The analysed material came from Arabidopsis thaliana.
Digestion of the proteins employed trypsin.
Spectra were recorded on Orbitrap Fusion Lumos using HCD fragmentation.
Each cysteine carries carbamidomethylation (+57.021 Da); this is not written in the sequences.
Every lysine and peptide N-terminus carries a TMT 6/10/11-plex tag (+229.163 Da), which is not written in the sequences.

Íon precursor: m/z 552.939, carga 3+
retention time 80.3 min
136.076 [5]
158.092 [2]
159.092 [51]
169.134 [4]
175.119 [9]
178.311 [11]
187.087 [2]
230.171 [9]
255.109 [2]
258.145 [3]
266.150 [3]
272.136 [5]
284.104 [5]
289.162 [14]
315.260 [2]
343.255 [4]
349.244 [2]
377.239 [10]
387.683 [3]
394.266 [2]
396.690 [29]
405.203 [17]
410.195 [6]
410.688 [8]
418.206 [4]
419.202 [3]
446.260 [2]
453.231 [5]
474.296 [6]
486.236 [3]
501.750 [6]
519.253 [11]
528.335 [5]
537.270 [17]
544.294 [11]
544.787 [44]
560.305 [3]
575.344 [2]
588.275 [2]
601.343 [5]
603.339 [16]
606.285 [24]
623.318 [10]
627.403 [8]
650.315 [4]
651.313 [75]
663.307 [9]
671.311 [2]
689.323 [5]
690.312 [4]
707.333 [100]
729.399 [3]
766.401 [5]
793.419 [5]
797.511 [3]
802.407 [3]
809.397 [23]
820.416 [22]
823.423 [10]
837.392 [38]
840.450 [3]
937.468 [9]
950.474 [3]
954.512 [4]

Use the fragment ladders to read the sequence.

From precursor m/z 552.939 and charge 3+, the neutral mass comes to 1655.795 Da.

From the C-terminus, the y series, with water plus one proton (19.018) as its origin:
y1 175.119: +156.101 = R
y2 289.162: +114.043 = N
y3 418.206: +129.044 = E
y4 519.253: +101.047 = T
y5 606.285: +87.032 = S
y6 707.333: +101.048 = T
y7 820.416: +113.083 = L/I
Mass difference, last y ion to MH+: 836.39 = an unassigned stretch

For the b series, read from the N-terminus and start from a proton (1.007):
b1 377.239: +376.232 = F with the terminal +229.16
b2 537.270: +160.031 = C(+57.02)
b3 651.313: +114.043 = N
b4 837.392: +186.079 = W
b5 950.474: +113.082 = L/I

Answer: the peptide is FCNWITSTENR, with calculated mass 1655.793 Da. The ladders do not distinguish L from I.

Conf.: 99%
Peak identities: y1-NH3 = 158.092, imm(W) = 159.092, y1 = 175.119, cleaved tag = 230.171, y2-NH3 = 272.136, y2 = 289.162, a1 = 349.244, b1 = 377.239, y3 = 418.206, y4 = 519.253, b2 = 537.270, y5-H2O = 588.275, y5 = 606.285, a3 = 623.318, b3 = 651.313, y6-H2O = 689.323, y6-NH3 = 690.312, y6 = 707.333, y7-H2O = 802.407, a4 = 809.397, y7 = 820.416, b4 = 837.392, b5 = 950.474
Further peaks fit a co-eluting peptide: QIGVIGWGSQGPAQAQNLR, 4+, precursor 553.06. Ions: b3 = 528.335, y5 = 601.343, b4 = 627.403, y6 = 729.399, b6 = 797.511, y9 = 954.512